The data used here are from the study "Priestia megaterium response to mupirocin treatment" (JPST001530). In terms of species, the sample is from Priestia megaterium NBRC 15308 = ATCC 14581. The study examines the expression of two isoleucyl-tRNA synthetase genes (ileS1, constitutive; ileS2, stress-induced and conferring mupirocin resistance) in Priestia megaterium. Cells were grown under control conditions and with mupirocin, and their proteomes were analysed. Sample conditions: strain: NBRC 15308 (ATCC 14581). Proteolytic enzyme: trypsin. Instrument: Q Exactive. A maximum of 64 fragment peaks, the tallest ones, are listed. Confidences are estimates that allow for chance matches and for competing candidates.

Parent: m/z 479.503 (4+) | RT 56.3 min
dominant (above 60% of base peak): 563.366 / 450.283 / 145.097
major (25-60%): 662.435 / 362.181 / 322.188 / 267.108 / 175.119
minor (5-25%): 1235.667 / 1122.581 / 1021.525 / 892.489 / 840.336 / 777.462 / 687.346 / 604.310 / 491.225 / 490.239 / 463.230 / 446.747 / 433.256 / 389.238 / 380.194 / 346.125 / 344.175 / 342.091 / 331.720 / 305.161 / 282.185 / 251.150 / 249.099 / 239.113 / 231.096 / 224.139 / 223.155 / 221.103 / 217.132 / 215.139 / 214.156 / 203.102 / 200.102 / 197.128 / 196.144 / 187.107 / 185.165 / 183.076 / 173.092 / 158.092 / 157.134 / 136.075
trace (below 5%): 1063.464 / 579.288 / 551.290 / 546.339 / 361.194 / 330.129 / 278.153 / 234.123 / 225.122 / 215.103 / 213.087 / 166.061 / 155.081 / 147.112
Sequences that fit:
1. TAQLHEITEDDVIKFR - high
Modified residues: none
Monoisotopic mass: 1913.9847 Da
Intensity explained: 83%
Bonds covered: 12 of 15
Order not fixed by the main ion series: T1-A2, Q3-H5
Marked peaks: a2 145.10, b2-H2O 155.08, y1-NH3 158.09, b2 173.09, y1 175.12, internal-DV-CO 187.11, internal-IT-H2O 197.13, internal-AQ 200.10, internal-TE-CO 203.10, internal-TE-H2O 213.09, internal-DV 215.10, internal-IT 215.14, y3-NH3++ 217.13, internal-LH-CO 223.16, internal-TE 231.10, internal-HE-CO 239.11, internal-HE-H2O 249.10, internal-LH 251.15, internal-HE 267.11, y4++ 282.19, y2-NH3 305.16, y2 322.19, internal-DDV 330.13, y5++ 331.72, internal-TED 346.13, internal-LHE-H2O 362.18, internal-LHE 380.19, y6++ 389.24, y3-NH3 433.26, y7++ 446.75, y3 450.28, y4-NH3 546.34, b5 551.29, y4 563.37, y5 662.44, y6 777.46, y7 892.49, y8 1021.53, y9 1122.58, y10 1235.67